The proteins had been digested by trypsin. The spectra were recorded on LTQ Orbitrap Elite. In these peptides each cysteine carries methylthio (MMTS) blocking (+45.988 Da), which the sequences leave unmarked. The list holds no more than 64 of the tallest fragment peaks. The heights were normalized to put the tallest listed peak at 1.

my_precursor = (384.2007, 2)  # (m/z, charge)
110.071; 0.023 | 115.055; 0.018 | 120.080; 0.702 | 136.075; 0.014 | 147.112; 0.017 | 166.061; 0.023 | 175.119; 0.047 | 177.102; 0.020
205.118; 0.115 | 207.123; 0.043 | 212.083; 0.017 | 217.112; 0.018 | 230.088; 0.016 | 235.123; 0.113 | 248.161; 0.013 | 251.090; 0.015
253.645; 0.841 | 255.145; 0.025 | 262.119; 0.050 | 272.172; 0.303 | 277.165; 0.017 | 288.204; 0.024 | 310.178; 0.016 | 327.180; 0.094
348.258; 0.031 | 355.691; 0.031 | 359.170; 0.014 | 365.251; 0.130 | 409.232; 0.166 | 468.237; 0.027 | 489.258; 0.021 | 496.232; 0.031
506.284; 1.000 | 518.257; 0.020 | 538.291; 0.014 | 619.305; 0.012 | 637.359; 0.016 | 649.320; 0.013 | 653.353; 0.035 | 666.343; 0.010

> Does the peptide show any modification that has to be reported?
No modification to report.

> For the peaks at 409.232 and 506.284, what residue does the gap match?
The residue matching the gap of 97.052 is proline (P), residue mass 97.053.

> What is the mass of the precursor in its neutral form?
With 1.00728 as the proton mass, (m/z − 1.00728) × 2 = 766.387 Da.

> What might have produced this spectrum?
GGFPHPR
Confidence: confident, 99%
Competing matches: -

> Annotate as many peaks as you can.
y1 at 175.119 | y2 at 272.172 | y3 at 409.232 | y4 at 506.284 | y4(2+) at 253.645 | y5 at 653.353 | y5(2+) at 327.180 | y6(2+) at 355.691 | b3 at 262.119 | b4 at 359.170 | b5 at 496.232 | y2-17 at 255.145 | y4-17 at 489.258 | a5 at 468.237 | Imm-H at 110.071 | Imm-F at 120.080